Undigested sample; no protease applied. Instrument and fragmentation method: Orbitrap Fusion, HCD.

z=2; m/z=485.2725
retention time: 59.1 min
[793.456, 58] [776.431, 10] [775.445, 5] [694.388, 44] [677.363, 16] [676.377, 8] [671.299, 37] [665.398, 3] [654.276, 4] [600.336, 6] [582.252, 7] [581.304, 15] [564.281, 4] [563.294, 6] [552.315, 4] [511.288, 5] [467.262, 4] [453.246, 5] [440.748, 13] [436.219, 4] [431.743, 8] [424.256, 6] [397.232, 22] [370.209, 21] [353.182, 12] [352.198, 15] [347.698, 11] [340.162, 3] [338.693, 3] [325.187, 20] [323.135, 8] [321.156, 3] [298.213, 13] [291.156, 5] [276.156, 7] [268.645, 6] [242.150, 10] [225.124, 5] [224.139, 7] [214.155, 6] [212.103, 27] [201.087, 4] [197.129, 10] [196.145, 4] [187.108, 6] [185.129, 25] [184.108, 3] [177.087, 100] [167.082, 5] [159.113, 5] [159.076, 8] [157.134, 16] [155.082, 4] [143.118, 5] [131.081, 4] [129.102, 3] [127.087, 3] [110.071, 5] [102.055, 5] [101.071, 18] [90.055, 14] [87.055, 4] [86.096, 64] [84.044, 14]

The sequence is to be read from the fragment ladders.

The precursor's neutral mass is 968.530 Da, given m/z 485.2725 and charge 2+.

y ions, from the C-terminus, starting at water plus a proton (19.018):
y1 90.055: +71.037 = A
y2 177.087: +87.032 = S
y3 276.156: +99.069 = V
y(n) 600.336: +324.180 = a gap of unknown composition
Spacing between the final y ion and MH+: 369.20 = a gap of unknown composition

b series (read from the N-terminus; start 1.007, a proton):
b2 242.150: +241.143 = a mass that would fit L/I + Q
b3 370.209: +128.059 = Q
b4 467.262: +97.053 = P
b5 581.304: +114.042 = N
b6 694.388: +113.084 = L/I
b7 793.456: +99.068 = V
Last b ion to whole peptide (MH+, less water): 158.07 = a mass that would fit A + S, or G + T

These steps get as far as [241.143]QPNLVSA, leaving the gaps open. L = Leu or Ile.

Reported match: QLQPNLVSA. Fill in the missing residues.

Gap 241.143 -> QL (241.143)
Peptide mass: 968.529 Da (calculated).

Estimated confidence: 0.99
Peak labels: {"imm Q-NH3": 84.044, "imm L/I": 86.096, "imm N": 87.055, "y1+": 90.055, "a1+": 101.071, "y2-H2O+": 159.076, "internal VS-CO": 159.113, "y2+": 177.087, "internal PN-CO": 184.108, "internal VS": 187.108, "internal PN": 212.103, "a2+": 214.155, "b2-H2O+": 224.139, "b2-NH3+": 225.124, "b2+": 242.150, "y3+": 276.156, "internal PNL": 325.187, "internal QPN": 340.162, "b3-H2O+": 352.198, "b3-NH3+": 353.182, "b3+": 370.209, "internal PNLV": 424.256, "internal LQPN": 453.246, "b4+": 467.262, "internal PNLVS": 511.288, "b5-H2O+": 563.294, "b5-NH3+": 564.281, "b5+": 581.304, "y6+": 600.336, "b6-H2O+": 676.377, "b6-NH3+": 677.363, "b6+": 694.388, "b7-H2O+": 775.445, "b7-NH3+": 776.431, "b7+": 793.456}